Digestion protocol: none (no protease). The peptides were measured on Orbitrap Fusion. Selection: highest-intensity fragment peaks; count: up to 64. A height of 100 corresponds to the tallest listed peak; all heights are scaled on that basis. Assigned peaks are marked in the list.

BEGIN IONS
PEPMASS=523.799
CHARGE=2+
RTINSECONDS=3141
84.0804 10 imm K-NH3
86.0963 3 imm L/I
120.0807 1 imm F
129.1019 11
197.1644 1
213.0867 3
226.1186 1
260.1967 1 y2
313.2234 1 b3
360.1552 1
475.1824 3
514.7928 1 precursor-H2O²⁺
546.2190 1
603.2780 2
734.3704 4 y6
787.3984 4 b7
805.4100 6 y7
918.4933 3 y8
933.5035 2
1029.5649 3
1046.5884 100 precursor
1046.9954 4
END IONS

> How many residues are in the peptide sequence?
It has 9 residues.

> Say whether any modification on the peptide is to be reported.
No, there is none to report.

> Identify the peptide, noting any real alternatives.
  KLAPDFDKI (99%)

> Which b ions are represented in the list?
b3 and b7.

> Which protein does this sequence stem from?
Dynamin-like GTPase OPA1, mitochondrial (OPA1, O60313), residues 164 to 172.